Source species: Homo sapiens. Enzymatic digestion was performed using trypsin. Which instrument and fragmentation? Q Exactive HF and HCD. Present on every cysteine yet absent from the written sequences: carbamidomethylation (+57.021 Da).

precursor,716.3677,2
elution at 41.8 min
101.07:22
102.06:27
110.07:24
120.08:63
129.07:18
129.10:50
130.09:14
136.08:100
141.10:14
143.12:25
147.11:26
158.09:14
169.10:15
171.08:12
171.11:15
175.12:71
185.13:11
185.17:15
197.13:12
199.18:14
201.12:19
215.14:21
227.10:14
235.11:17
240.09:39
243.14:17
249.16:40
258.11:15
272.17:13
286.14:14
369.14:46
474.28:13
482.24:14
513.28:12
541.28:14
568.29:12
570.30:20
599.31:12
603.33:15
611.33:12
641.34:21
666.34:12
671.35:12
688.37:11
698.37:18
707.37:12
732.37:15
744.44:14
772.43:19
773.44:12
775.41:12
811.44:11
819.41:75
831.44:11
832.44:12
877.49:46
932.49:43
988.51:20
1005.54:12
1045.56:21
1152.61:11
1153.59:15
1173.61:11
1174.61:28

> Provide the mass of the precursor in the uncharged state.
1430.721 Da [(m/z − 1.00728) × 2].

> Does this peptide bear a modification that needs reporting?
Yes; deamidation on Q7.

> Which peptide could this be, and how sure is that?
EQELLSQ[Deamidated]ELWR
Confidence: 0.99
Other candidates: none found

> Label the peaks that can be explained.
y6	819.41
y1	175.12
b3-18	369.14
y7	932.49
b2-18	240.09
y9	1174.61
a1	102.06
Q immonium	101.07
y8	1045.56
y5	732.37
y4	603.33
b2	258.11
y1-17	158.09
y3	474.28

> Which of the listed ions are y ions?
y1, y3, y4, y5, y6, y7, y8 and y9.

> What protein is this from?
Hydroxyproline dehydrogenase (PRODH2, Q9UF12), residues 439 to 449.

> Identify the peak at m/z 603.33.
The ion y4 accounts for m/z 603.33: the last 4 residues (ELWR), charge 1+.